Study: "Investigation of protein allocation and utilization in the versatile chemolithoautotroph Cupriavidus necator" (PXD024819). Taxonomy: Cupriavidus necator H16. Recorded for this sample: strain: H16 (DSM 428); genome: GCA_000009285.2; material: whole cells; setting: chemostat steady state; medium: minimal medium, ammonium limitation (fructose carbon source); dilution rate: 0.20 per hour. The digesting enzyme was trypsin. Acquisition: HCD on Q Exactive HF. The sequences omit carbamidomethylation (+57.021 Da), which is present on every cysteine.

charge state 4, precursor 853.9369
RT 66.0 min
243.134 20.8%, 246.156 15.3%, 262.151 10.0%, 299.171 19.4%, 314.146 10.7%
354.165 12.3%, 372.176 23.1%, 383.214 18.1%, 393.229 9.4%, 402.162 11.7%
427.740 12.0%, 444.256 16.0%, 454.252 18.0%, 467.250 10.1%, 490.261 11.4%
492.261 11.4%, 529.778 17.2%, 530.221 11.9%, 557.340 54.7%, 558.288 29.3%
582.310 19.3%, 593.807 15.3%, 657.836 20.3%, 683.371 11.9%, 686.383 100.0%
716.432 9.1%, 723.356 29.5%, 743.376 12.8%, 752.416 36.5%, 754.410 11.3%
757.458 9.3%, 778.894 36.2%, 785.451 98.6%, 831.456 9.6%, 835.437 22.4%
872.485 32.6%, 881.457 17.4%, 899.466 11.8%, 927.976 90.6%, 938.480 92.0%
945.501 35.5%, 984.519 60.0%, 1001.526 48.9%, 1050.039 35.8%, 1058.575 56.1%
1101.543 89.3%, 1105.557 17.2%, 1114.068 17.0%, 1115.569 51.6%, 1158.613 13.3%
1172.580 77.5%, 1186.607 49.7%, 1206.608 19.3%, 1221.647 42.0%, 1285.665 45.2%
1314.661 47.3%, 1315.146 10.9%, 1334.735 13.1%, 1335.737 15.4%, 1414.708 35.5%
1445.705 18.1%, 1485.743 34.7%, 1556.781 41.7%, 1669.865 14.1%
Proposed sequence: RSSLIEVSEGGAQMLGQIAAELAYGEGLQAHAR (0.99)
Modifications: none
Elemental formula: C145H238N44O49S
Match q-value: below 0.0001
Species: Cupriavidus necator
Observed mass: 3411.718 Da
Ions assigned: int. IE 243.134; y2 246.156; int. LGQ 299.171; b3-NH3 314.146; y3 383.214; b7 2+ 393.229; b8-H2O 2+ 427.740; b4 444.256; y4 454.252; b9-H2O 2+ 492.261; b10 2+ 529.778; b5 557.340; b11 2+ 558.288; y5 582.310; b12 2+ 593.807; b13 2+ 657.836; b6 686.383; b14 2+ 723.356; y14 2+ 743.376; y7 752.416; a7 757.458; y15 2+ 778.894; b7 785.451; y16 2+ 835.437; b8 872.485; y8 881.457; y17 2+ 899.466; y18 2+ 927.976; y9 938.480; y19 2+ 984.519; b9 1001.526; y20 2+ 1050.039; y10 1101.543; y21-NH3 2+ 1105.557; y21 2+ 1114.068; b11 1115.569; a12 1158.613; y11 1172.580; b12 1186.607; y24 2+ 1206.608; y12 1285.665; b13 1314.661; y13 1414.708; b14 1445.705; y14 1485.743; y15 1556.781; y16 1669.865